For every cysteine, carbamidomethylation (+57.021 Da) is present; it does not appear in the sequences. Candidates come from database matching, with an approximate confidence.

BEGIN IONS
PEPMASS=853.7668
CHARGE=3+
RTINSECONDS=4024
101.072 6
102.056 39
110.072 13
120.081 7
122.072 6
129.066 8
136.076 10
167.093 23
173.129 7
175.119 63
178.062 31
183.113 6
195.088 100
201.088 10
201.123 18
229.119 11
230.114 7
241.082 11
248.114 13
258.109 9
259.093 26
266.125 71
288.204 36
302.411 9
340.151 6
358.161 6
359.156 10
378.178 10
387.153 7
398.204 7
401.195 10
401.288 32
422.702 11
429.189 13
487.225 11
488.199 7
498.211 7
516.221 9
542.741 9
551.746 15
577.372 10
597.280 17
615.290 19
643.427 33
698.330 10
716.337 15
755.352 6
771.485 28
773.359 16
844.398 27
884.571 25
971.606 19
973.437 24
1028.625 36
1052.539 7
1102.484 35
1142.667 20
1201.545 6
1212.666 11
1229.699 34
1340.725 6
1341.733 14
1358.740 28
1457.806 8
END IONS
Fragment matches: b2 195.088, b3 266.125, y1 175.119, imm(E) 102.056, y8 1028.625, y2 288.204, b11 1102.484, y10 1229.699, y4 643.427, y3 401.288, y11 1358.740, y5 771.485, b9 844.398, internal EE 259.093, y6 884.571, b10 973.437, a2 167.093, y9 1142.667, b6 615.290, y7 971.606, internal VT 201.123, b6-18 597.280, b8 773.359, b11(2+) 551.746, b7 716.337, b3-18 248.114, imm(H) 110.072, b4 429.189, y10-17 1212.666, b10(2+) 487.225, internal EE-18 241.082, b9(2+) 422.702, internal EV 229.119, imm(Y) 136.076, b8-18(2+) 378.178, internal TGAE 359.156, a4 401.195, b7-18 698.330, internal AE 201.088, b5 516.221, b11-18(2+) 542.741, internal GAE 258.109, internal GA 129.066, y12 1457.806, internal TGA 230.114, internal GAEE 387.153, b5-18 498.211, internal VT-28 173.129, b12 1201.545, internal EEV-18 340.151, internal EEV 358.161, b8-18 755.352, imm(Q) 101.072, internal VT-18 183.113, y11-18 1340.725
Peptide call: GHAYSVTGAEEVESNGSLQK(gg)LIR
Estimated confidence: 99%
Chemical formula: C108H175N33O39 | Share of listed intensity explained: 91% | Backbone bonds with an ion: 21 of 22 | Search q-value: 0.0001 | Order not fixed by the main ion series: G1-H2

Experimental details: Sample source (organism): Homo sapiens. Experimental condition: strain: U2OS; material: cells; treatment: MG132 (proteasome inhibitor); dose: 10 µM; time: 4 h; medium: DMEM with 10% fetal bovine serum; extract: diGly (K-ε-GG) antibody enrichment; fraction: pool P2. Proteins were cut into peptides with trypsin. Instrument and fragmentation method: Q Exactive, HCD.